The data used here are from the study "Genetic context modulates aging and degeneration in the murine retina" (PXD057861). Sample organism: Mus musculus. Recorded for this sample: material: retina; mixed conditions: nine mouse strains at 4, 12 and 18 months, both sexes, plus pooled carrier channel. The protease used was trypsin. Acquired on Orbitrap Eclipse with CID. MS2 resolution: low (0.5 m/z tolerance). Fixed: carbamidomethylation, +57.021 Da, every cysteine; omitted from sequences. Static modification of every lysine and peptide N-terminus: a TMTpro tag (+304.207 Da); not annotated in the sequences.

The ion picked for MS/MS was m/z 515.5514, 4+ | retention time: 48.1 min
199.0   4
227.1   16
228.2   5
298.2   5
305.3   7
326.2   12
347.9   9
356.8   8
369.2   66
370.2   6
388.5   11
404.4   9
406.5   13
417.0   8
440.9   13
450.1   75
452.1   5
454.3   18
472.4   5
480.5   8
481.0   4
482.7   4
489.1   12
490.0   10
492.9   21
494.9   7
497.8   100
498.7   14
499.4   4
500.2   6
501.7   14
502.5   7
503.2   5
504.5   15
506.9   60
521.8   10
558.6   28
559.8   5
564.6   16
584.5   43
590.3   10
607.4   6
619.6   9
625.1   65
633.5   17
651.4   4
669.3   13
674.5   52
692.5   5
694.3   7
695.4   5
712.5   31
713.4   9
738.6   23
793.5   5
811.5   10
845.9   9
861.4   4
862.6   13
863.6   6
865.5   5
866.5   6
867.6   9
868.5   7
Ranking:
- VDAKPEVQSQPPR (confident, 99%)
Mods: only the fixed ones
Chemical formula: C78[13C]14H153N21[15N]4O27
Calculated monoisotopic mass: 2058.1719 Da
Precursor mass error: +2.2 ppm
Intensity explained: 36%
Observed mass: 2058.176 Da
Order not fixed by the main ion series: D2-A3, K4-E6, S9-Q10, P11-R13
Identified fragments: y6-H2O++ (347.9); y6++ (356.8); y3 (369.2); y3 M+1 (370.2); b1 (404.4); y7++ (406.5); y5 (584.5); b3 (590.3); b6++ (625.1); b7++ (674.5); y6 (712.5); y6 M+1 (713.4); b8++ (738.6); y7 (811.5); b10++ (845.9)